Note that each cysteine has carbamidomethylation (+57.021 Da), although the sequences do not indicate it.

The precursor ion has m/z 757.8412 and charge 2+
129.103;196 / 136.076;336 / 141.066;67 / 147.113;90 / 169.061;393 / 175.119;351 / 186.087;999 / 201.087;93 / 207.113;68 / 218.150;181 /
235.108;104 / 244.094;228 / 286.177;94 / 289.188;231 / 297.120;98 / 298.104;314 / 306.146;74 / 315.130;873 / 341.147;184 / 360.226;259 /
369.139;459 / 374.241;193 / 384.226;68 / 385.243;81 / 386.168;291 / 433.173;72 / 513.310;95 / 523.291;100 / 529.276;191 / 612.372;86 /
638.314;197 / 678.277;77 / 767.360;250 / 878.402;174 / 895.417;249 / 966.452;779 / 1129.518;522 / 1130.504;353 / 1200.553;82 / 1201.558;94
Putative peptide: ANEAYAQEDYAAAK - 99%
Modified residues: none
Formula: C65H95N17O25
Matched intensity: 78%
Bond coverage: 12 of 13
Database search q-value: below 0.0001
From protein: BatE protein (MXAN_5659, Q1D0M6)
Position in protein: 17-30
Organism: Myxococcus xanthus
Observed mass: 1513.668 Da
Stretches of unproven order: A1-N2
Identified fragments: y1 at 147.113, y2 at 218.150, y3 at 289.188, y4 at 360.226, y5 at 523.291, y6 at 638.314, y7 at 767.360, y8 at 895.417, y9 at 966.452, y10 at 1129.518, y11 at 1200.553, b2 at 186.087, b3 at 315.130, b4 at 386.168, y1-H2O at 129.103, b2-NH3 at 169.061, b3-H2O at 297.120, b3-NH3 at 298.104, b4-NH3 at 369.139, internal EA at 201.087, internal AY-CO at 207.113, internal AY at 235.108, internal NE at 244.094, internal AYA at 306.146, imm Y at 136.076, y11 isotope at 1201.558

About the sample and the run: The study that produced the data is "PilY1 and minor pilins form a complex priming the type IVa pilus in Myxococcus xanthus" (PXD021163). Sampled organism(s): Myxococcus xanthus DK 1622. The sample: strain: DK1622 derivative. Digestion of the proteins employed trypsin. Instrument | Q Exactive.